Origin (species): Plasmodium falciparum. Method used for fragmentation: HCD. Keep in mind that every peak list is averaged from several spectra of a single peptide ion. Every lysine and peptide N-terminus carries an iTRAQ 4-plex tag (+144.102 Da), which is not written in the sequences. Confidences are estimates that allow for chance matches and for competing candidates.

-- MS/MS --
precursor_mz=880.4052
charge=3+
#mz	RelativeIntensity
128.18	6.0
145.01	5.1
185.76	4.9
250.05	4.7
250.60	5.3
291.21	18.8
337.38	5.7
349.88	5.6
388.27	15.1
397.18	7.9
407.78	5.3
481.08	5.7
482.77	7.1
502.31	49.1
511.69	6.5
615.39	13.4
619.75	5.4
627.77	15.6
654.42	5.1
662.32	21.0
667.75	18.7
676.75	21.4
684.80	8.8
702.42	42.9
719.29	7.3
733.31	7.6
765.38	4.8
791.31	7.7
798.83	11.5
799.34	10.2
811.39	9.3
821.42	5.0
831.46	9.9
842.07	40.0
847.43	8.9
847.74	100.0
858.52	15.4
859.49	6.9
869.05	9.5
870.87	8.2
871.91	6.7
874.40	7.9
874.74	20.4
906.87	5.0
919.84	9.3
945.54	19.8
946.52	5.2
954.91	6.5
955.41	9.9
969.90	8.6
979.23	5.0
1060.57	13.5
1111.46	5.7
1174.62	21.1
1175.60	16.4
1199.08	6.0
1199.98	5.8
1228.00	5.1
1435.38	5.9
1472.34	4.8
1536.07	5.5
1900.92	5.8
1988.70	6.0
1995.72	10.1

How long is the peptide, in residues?
Residues: 22.

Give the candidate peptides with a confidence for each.
NVNS[Phospho]DHMESNINDSGVSLGGPK
Probability: 85%
Other contenders: NVNSDHMES[Phospho]NINDSGVSLGGPK 15%
The peaks do not settle the modification site.

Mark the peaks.
* 291.21 = y(1)
* 388.27 = y(2)
* 397.18 = b(6)-H3PO4++
* 502.31 = y(4)
* 511.69 = b(7)++
* 615.39 = y(5)
* 627.77 = b(10)-H3PO4++
* 667.75 = b(10)-H2O++
* 676.75 = b(10)++
* 702.42 = y(6)
* 733.31 = b(11)++
* 798.83 = b(13)-H3PO4++
* 799.34 = b(13)-H3PO4++ iso1
* 847.74 = parent-H3PO4+++
* 858.52 = y(8)
* 870.87 = b(15)-H3PO4++
* 874.40 = parent-H2O+++
* 874.74 = parent-NH3+++
* 919.84 = b(15)++
* 945.54 = y(9)
* 1060.57 = y(10)
* 1174.62 = y(11)
* 1175.60 = y(11) iso1

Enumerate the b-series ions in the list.
b7, b10, b11 and b15.

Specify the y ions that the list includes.
y1, y2, y4, y5, y6, y8, y9, y10 and y11.

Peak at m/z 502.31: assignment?
The ion y(4) gives the peak at m/z 502.31; it corresponds to the last 4 residues (GGPK), charge 1+.